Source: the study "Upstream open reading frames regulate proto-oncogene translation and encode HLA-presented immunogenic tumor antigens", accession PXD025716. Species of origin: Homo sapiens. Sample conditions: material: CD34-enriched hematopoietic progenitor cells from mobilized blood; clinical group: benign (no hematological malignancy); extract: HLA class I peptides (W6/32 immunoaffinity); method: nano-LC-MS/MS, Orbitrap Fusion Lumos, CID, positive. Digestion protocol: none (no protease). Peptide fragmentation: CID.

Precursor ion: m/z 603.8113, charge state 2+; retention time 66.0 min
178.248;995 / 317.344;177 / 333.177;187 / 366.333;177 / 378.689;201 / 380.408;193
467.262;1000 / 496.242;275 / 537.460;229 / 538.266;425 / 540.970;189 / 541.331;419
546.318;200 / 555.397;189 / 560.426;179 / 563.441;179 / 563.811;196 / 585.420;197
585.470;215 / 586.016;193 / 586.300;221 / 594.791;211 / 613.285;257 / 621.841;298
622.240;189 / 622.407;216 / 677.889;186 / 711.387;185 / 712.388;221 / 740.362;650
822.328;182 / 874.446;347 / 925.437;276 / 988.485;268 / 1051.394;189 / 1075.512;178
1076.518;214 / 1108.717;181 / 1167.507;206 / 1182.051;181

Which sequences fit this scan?
APIGQPFYNSL
Posterior probability: 99%
Could also be: none

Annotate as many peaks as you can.
y3 +NSL (333.177) | y4 +Y (496.242) | y6 +PF (740.362) | y8 +GQ (925.437) | b5 (467.262) | b7 +PF (711.387) | b8 +Y (874.446) | b9 +N (988.485) | b10 +S (1075.512) | b10 M+1 (1076.518)

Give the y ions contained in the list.
y3, y4, y6 and y8.

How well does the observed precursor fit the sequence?
Expected m/z 603.8113; deviation 0.0 ppm.

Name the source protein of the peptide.
Pumilio homolog 2 (PUM2, Q8TB72), residues 603 to 613.